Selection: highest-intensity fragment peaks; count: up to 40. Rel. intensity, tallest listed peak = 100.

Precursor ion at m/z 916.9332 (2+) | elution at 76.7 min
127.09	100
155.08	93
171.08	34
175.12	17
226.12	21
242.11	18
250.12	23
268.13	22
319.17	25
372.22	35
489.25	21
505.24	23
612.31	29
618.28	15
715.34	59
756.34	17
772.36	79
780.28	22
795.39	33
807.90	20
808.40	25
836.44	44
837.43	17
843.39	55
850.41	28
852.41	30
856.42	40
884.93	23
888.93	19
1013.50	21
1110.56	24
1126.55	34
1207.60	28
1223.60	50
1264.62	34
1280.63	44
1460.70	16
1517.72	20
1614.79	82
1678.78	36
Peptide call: GPP[+15.9949]GPMGPP[+15.9949]GLAGPP[+15.9949]GESGR
Estimated confidence: 65%
Precursor neutral mass: 1831.852 Da
Ions assigned: {"127.09": "a2", "155.08": "b2", "171.08": "P[+15.9949]G internal", "175.12": "y1", "226.12": "AGP internal", "250.12": "b3-H2O", "268.13": "b3", "319.17": "y3", "505.24": "y5", "612.31": "y13 2+", "618.28": "y6", "715.34": "y7", "772.36": "y8", "843.39": "y9", "1013.50": "y11", "1126.55": "y12", "1223.60": "y13", "1280.63": "y14", "1678.78": "y18"}

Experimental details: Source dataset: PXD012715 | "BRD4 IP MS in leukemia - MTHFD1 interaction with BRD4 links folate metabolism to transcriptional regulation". This one is from Homo sapiens. Sample conditions: material: nuclear extract of leukemia cells; treatment: IgG control pull-down; extract: BRD4 immunopurification, on-bead digest. Proteolytic enzyme: trypsin. Mass spectrometer: Q Exactive. Fragmentation method: HCD.